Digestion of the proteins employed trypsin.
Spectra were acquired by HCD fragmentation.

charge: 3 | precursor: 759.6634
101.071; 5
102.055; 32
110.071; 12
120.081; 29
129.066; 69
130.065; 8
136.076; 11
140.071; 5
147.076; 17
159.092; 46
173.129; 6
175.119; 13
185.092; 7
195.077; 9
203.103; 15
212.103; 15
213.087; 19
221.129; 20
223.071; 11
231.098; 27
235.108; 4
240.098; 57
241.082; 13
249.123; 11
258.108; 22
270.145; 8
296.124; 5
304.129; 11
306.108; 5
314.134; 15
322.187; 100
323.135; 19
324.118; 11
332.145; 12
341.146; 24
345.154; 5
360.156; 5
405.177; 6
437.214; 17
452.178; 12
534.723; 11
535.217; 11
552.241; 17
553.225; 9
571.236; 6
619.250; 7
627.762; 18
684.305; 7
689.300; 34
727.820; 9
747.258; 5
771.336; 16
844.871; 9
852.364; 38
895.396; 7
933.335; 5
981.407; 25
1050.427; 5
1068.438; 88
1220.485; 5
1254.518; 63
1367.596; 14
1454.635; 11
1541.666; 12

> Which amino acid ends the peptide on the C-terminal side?
Arginine, symbol R.

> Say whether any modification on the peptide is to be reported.
No modification to report.

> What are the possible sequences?
  EQTETFSSLWSEYHDDFR 99%

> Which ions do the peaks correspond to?
101.071 [imm Q] | 102.055 [a1+] | 110.071 [imm H] | 120.081 [imm F] | 136.076 [imm Y] | 159.092 [imm W] | 175.119 [y1+] | 203.103 [internal TE-CO] | 213.087 [internal TE-H2O] | 221.129 [internal TF-CO] | 231.098 [internal TE] | 235.108 [internal FS] | 240.098 [b2-H2O+] | 241.082 [b2-NH3+] | 249.123 [internal TF] | 258.108 [b2+] | 314.134 [internal TET-H2O] | 322.187 [y2+] | 332.145 [internal TET] | 341.146 [b3-H2O+] | 345.154 [y5++] | 437.214 [y3+] | 534.723 [y8++] | 535.217 [y4-NH3+] | 552.241 [y4+] | 571.236 [b5-H2O+] | 619.250 [y9-NH3++] | 627.762 [y9++] | 684.305 [y10++] | 689.300 [y5+] | 727.820 [y11++] | 771.336 [y12++] | 844.871 [y13++] | 852.364 [y6+] | 895.396 [y14++] | 981.407 [y7+] | 1050.427 [y8-H2O+] | 1068.438 [y8+] | 1254.518 [y9+] | 1367.596 [y10+] | 1454.635 [y11+] | 1541.666 [y12+]

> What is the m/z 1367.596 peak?
Ion: y10+. m/z: 1367.596. Corresponds to the last 10 residues (LWSEYHDDFR), charge 1+.

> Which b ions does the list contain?
b2.